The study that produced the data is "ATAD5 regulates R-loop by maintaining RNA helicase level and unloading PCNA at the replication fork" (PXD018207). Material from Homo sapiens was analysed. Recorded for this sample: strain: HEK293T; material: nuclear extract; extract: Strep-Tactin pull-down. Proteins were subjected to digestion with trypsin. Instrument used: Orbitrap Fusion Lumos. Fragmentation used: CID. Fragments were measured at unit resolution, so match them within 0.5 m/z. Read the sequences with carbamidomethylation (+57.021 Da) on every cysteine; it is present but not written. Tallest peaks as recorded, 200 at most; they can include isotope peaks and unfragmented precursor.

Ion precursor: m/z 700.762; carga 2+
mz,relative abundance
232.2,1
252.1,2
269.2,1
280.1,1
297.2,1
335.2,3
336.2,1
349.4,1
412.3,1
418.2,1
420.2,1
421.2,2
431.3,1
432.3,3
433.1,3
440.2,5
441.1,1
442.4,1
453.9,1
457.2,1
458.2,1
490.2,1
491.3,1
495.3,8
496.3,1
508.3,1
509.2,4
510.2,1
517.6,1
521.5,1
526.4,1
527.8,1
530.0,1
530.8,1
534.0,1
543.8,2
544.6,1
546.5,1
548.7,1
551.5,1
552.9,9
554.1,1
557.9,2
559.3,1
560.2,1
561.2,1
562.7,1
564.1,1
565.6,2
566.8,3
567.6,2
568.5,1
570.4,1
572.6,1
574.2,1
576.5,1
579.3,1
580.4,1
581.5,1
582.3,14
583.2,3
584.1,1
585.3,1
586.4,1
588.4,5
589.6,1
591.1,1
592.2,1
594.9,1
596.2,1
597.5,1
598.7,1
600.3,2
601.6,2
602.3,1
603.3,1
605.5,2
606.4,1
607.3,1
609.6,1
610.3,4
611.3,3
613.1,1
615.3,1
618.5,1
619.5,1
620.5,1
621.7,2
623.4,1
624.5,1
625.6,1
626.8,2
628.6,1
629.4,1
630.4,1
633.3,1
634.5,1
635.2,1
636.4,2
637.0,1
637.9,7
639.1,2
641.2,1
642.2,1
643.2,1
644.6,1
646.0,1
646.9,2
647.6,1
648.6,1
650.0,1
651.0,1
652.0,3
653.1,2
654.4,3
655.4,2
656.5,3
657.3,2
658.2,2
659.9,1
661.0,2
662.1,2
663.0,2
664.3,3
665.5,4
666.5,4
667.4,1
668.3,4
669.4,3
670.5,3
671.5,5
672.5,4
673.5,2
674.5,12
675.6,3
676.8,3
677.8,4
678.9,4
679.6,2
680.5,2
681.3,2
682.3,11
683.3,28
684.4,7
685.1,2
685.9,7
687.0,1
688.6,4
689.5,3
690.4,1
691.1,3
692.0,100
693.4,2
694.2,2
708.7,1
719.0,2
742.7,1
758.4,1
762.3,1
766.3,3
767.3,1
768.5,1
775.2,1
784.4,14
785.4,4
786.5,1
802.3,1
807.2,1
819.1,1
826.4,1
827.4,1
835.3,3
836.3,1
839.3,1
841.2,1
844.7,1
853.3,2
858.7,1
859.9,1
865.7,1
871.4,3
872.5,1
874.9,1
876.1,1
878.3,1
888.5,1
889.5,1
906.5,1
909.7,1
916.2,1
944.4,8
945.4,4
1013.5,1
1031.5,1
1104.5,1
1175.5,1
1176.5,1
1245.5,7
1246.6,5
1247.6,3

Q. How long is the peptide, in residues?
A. Residues: 11.

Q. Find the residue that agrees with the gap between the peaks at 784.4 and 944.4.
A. The spacing of 160.0 matches cysteine (C) with carbamidomethylation, whose residue mass is 160.0.

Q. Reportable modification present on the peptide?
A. No reportable modification.

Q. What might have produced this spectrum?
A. QPACCTTSCCR - secure

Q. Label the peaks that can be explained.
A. 335.2 (y(2)), 440.2 (b(4)-NH3), 441.1 (b(4)-NH3 isotope), 495.3 (y(3)), 496.3 (y(3) isotope), 552.9 (y(8)++), 582.3 (y(4)), 583.2 (y(4) isotope), 588.4 (y(9)++), 600.3 (b(5)-NH3), 683.3 (y(5)), 684.4 (y(5) isotope), 692.0 (precursor-H2O++), 766.3 (y(6)-H2O), 767.3 (y(6)-H2O isotope), 784.4 (y(6)), 785.4 (y(6) isotope), 944.4 (y(7)), 945.4 (y(7) isotope)

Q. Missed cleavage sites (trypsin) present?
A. Missed sites: 0.

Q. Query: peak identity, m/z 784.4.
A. Peak at m/z 784.4, assigned y(6): the last 6 residues (TTSCCR), charge 1+.

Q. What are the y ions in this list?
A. y2, y3, y4, y5, y6, y7, y8 and y9.

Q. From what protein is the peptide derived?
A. Keratin-associated protein 10-8 (KRTAP10-8, P60410), residues 194 to 204 (not unique: other genes encoding it, 8).